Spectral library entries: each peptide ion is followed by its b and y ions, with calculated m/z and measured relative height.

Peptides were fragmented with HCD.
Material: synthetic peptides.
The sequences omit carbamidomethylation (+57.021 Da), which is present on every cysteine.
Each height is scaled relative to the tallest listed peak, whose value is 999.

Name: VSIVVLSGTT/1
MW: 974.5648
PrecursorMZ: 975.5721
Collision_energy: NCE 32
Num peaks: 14
187.1077 45 b2
221.1132 18 y2
278.1347 11 y3
300.1918 582 b3
365.1667 28 y4
399.2602 999 b4
478.2508 55 y5
498.3286 234 b5
577.3192 24 y6
611.4127 43 b6
676.3876 6 y7
698.4447 13 b7
755.4662 5 b8
856.5139 4 b9

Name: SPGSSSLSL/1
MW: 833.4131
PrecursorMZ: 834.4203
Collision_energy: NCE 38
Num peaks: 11
132.1019 39 y1
185.0921 428 b2
219.1339 189 y2
242.1135 999 b3
329.1456 513 b4
332.2180 9 y3
416.1776 144 b5
503.2096 51 b6
616.2937 57 b7
703.3257 11 b8
747.3883 34 y8

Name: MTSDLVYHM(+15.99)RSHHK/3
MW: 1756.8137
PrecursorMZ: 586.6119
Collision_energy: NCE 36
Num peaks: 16
147.1128 571 y1
233.0954 895 b2
284.1717 999 y2
421.2306 108 y3
474.7327 278 y7++
508.2627 125 y4
556.2643 665 y8++
605.7985 228 y9++
662.3406 464 y10++
664.3638 261 y5
719.8541 266 y11++
763.3701 976 y12++
811.3992 247 y6
813.8939 599 y13++
948.4581 313 y7
1111.5214 290 y8

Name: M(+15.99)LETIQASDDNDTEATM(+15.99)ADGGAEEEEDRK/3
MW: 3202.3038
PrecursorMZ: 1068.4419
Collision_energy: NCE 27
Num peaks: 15
261.1267 630 b2
303.2139 228 y2
390.1693 643 b3
491.2170 424 b4
653.2813 242 y12++
927.8865 260 y17++
1099.9349 334 y20++
1119.4912 448 y10
1120.4827 215 b10
1200.9645 725 y22++
1236.4830 999 y23++
1300.5123 873 y24++
1357.0543 413 y25++
1407.5781 491 y26++
1472.0995 320 y27++

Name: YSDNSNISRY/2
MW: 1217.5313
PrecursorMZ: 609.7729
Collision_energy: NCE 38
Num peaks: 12
182.0812 153 y1
251.1026 245 b2
338.1823 161 y2
366.1296 59 b3
425.2143 644 y3
538.2984 406 y4
652.3413 422 y5
739.3734 644 y6
853.4163 859 y7
968.4432 773 y8
1037.4647 149 b9
1055.4752 999 y9

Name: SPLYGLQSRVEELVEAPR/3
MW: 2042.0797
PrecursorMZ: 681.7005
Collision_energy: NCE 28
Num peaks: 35
175.1190 21 y1
185.0921 179 b2
272.1717 12 y2
298.1761 232 b3
342.7056 7 y6++
343.2088 70 y3
461.2395 93 b4
472.2514 74 y4
501.7720 21 b9++
518.2609 25 b5
551.3062 9 b10++
571.3198 61 y5
599.3329 19 y10++
615.8275 14 b11++
631.3450 20 b6
642.8489 77 y11++
680.3488 41 b12++
684.4039 43 y6
706.8782 118 y12++
736.8908 23 b13++
759.4036 14 b7
763.4203 111 y13++
786.4250 15 b14++
791.9310 999 y14++
813.4465 56 y7
850.9464 7 b15++
873.4626 927 y15++
930.0047 372 y16++
934.9913 8 b17++
942.4891 23 y8
978.5311 15 y17++
1002.5367 5 b9
1041.5575 19 y9
1230.6477 5 b11
1359.6903 4 b12

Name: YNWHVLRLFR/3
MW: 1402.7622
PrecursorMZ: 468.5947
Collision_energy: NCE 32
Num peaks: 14
175.1190 159 y1
278.1135 114 b2
296.1899 28 y4++
301.1295 10 b4++
322.1874 24 y2
352.7319 73 y5++
402.2661 215 y6++
435.2714 39 y3
470.7956 670 y7++
563.8353 999 y8++
620.8568 955 y9++
704.4566 21 y5
803.5250 26 y6
940.5839 11 y7

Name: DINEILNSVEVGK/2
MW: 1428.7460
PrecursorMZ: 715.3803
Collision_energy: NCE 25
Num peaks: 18
147.1128 146 y1
204.1343 434 y2
229.1183 282 b2
303.2027 205 y3
343.1612 186 b3
432.2453 91 y4
472.2038 754 b4
531.3137 66 y5
585.2878 278 b5
601.3248 184 y11++
618.3457 153 y6
698.3719 164 b6
732.3887 562 y7
845.4727 999 y8
899.4469 75 b8
958.5568 468 y9
1087.5994 176 y10
1201.6423 178 y11